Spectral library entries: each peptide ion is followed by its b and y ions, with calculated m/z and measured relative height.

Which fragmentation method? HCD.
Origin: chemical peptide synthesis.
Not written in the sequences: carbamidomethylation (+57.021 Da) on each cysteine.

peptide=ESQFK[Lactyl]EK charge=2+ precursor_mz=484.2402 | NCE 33
```
mz:147.11 ab:487 "y1"
mz:217.08 ab:375 "b2"
mz:276.16 ab:141 "y2"
mz:312.17 ab:10 "y4(2+)"
mz:345.14 ab:97 "b3"
mz:376.20 ab:16 "y5(2+)"
mz:411.19 ab:15 "b6(2+)"
mz:492.21 ab:29 "b4"
mz:623.34 ab:280 "y4"
mz:751.40 ab:1000 "y5"
```

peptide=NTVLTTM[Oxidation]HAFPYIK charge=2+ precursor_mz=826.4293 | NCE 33
```
mz:147.11 ab:449 "y1"
mz:216.10 ab:1000 "b2"
mz:260.20 ab:373 "y2"
mz:315.17 ab:669 "b3"
mz:423.26 ab:117 "y3"
mz:428.25 ab:126 "b4"
mz:438.24 ab:55 "y7(2+)"
mz:493.24 ab:16 "b9(2+)"
mz:511.76 ab:33 "y8(2+)"
mz:520.31 ab:1000 "y4"
mz:529.30 ab:22 "b5"
mz:562.28 ab:42 "y9(2+)"
mz:566.78 ab:21 "b10(2+)"
mz:612.81 ab:95 "y10(2+)"
mz:615.30 ab:16 "b11(2+)"
mz:667.38 ab:385 "y5"
mz:669.35 ab:132 "y11(2+)"
mz:718.88 ab:52 "y12(2+)"
mz:738.42 ab:255 "y6"
mz:769.41 ab:17 "y13(2+)"
mz:777.38 ab:20 "b7"
mz:875.48 ab:308 "y7"
mz:914.44 ab:83 "b8"
mz:985.48 ab:211 "b9"
mz:1022.51 ab:110 "y8"
mz:1123.56 ab:204 "y9"
mz:1132.55 ab:289 "b10"
mz:1224.61 ab:438 "y10"
mz:1337.69 ab:369 "y11"
mz:1392.66 ab:103 "b12"
mz:1436.76 ab:62 "y12"
mz:1505.75 ab:35 "b13"
```

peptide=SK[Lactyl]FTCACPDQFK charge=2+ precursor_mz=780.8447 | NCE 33
```
mz:147.11 ab:86 "y1"
mz:288.16 ab:1000 "b2"
mz:294.18 ab:135 "y2"
mz:422.24 ab:182 "y3"
mz:435.22 ab:370 "b3"
mz:536.27 ab:44 "b4"
mz:537.27 ab:74 "y4"
mz:570.23 ab:7 "b9(2+)"
mz:634.32 ab:903 "y5"
mz:1139.45 ab:370 "b9"
```

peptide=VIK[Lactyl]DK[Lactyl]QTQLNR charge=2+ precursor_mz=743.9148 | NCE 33
```
mz:175.12 ab:311 "y1"
mz:213.16 ab:155 "b2"
mz:289.16 ab:193 "y2"
mz:402.25 ab:194 "y3"
mz:413.28 ab:158 "b3"
mz:528.30 ab:41 "b4"
mz:530.30 ab:164 "y4"
mz:631.35 ab:350 "y5"
mz:637.84 ab:200 "y9(2+)"
mz:728.42 ab:35 "b5"
mz:759.41 ab:329 "y6"
mz:959.53 ab:438 "y7"
mz:1074.55 ab:1000 "y8"
mz:1274.67 ab:750 "y9"
```

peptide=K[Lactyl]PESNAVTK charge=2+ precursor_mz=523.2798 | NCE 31
```
mz:147.11 ab:259 "y1"
mz:248.16 ab:357 "y2"
mz:298.18 ab:169 "b2"
mz:310.17 ab:6 "y6(2+)"
mz:347.23 ab:51 "y3"
mz:350.17 ab:47 "b6(2+)"
mz:399.70 ab:9 "b7(2+)"
mz:418.27 ab:49 "y4"
mz:423.22 ab:484 "y8(2+)"
mz:427.22 ab:124 "b3"
mz:450.23 ab:39 "b8(2+)"
mz:532.31 ab:49 "y5"
mz:619.34 ab:198 "y6"
mz:628.29 ab:48 "b5"
mz:699.33 ab:136 "b6"
mz:748.38 ab:292 "y7"
mz:798.40 ab:75 "b7"
mz:845.44 ab:1000 "y8"
mz:899.45 ab:33 "b8"
```

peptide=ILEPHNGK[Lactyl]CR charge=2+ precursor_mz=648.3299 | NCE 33
```
mz:175.12 ab:103 "y1"
mz:227.18 ab:1000 "b2"
mz:356.22 ab:251 "b3"
mz:704.37 ab:198 "b6"
```

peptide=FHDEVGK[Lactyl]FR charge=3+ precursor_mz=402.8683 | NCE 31
```
mz:161.60 ab:26 "y2(2+)"
mz:175.12 ab:306 "y1"
mz:200.58 ab:2 "b3(2+)"
mz:261.66 ab:96 "y3(2+)"
mz:265.11 ab:50 "b4(2+)"
mz:285.13 ab:309 "b2"
mz:290.17 ab:85 "y4(2+)"
mz:314.64 ab:2 "b5(2+)"
mz:322.19 ab:685 "y2"
mz:339.70 ab:25 "y5(2+)"
mz:343.15 ab:8 "b6(2+)"
mz:400.16 ab:246 "b3"
mz:516.74 ab:3 "b8(2+)"
mz:522.30 ab:245 "y3"
mz:529.20 ab:550 "b4"
mz:530.26 ab:3 "y8(2+)"
mz:579.32 ab:1000 "y4"
mz:628.27 ab:129 "b5"
mz:678.39 ab:18 "y5"
mz:685.29 ab:36 "b6"
mz:885.41 ab:5 "b7"
mz:922.46 ab:2 "y7"
```

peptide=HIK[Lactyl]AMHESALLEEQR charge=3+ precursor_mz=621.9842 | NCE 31
```
mz:152.09 ab:15 "y2(2+)"
mz:175.12 ab:713 "y1"
mz:251.15 ab:648 "b2"
mz:261.66 ab:28 "b4(2+)"
mz:303.18 ab:526 "y2"
mz:394.22 ab:67 "y6(2+)"
mz:395.71 ab:1000 "b6(2+)"
mz:432.22 ab:191 "y3"
mz:451.27 ab:17 "b3"
mz:460.23 ab:938 "b7(2+)"
mz:503.74 ab:649 "b8(2+)"
mz:522.30 ab:177 "b4"
mz:539.26 ab:521 "b9(2+)"
mz:561.26 ab:557 "y4"
mz:595.80 ab:325 "b10(2+)"
mz:606.30 ab:347 "y10(2+)"
mz:652.34 ab:223 "b11(2+)"
mz:653.34 ab:550 "b5"
mz:671.82 ab:120 "y11(2+)"
mz:674.35 ab:447 "y5"
mz:716.87 ab:117 "b12(2+)"
mz:787.43 ab:471 "y6"
mz:790.40 ab:47 "b6"
mz:807.40 ab:410 "y13(2+)"
mz:858.47 ab:516 "y7"
mz:863.94 ab:119 "y14(2+)"
mz:945.50 ab:848 "y8"
mz:1006.48 ab:22 "b8"
mz:1074.54 ab:467 "y9"
mz:1077.51 ab:25 "b9"
mz:1211.60 ab:142 "y10"
mz:1303.68 ab:25 "b11"
mz:1342.64 ab:23 "y11"
```

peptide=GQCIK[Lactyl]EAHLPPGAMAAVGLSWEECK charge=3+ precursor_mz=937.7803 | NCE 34
```
mz:147.11 ab:729 "y1"
mz:186.09 ab:1000 "b2"
mz:1008.45 ab:837 "y8"
mz:1077.01 ab:223 "y20(2+)"
mz:1303.65 ab:447 "b11"
```

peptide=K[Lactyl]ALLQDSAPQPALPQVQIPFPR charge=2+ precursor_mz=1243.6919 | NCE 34
```
mz:175.12 ab:208 "y1"
mz:272.16 ab:258 "b2"
mz:272.17 ab:44 "y2"
mz:385.24 ab:550 "b3"
mz:498.33 ab:117 "b4"
mz:516.29 ab:327 "y4"
mz:629.38 ab:90 "y5"
mz:757.44 ab:66 "y6"
mz:856.50 ab:64 "y7"
mz:1081.62 ab:886 "y9"
mz:1194.70 ab:81 "y10"
mz:1362.79 ab:580 "y12"
mz:1587.90 ab:1000 "y14"
mz:1658.94 ab:106 "y15"
mz:1745.97 ab:77 "y16"
mz:1861.00 ab:68 "y17"
```

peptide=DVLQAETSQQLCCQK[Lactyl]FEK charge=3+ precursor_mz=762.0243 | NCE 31
```
mz:147.11 ab:412 "y1"
mz:215.10 ab:1000 "b2"
mz:276.16 ab:371 "y2"
mz:312.17 ab:28 "y4(2+)"
mz:328.19 ab:284 "b3"
mz:376.20 ab:7 "y5(2+)"
mz:423.22 ab:294 "y3"
mz:456.25 ab:220 "b4"
mz:527.28 ab:127 "b5"
mz:623.34 ab:319 "y4"
mz:656.33 ab:115 "b6"
mz:751.40 ab:132 "y5"
mz:757.37 ab:128 "b7"
mz:844.40 ab:9 "b8"
mz:972.46 ab:3 "b9"
mz:1035.49 ab:21 "y16(2+)"
mz:1069.48 ab:4 "b17(2+)"
mz:1100.52 ab:28 "b10"
mz:1661.73 ab:10 "b14"
```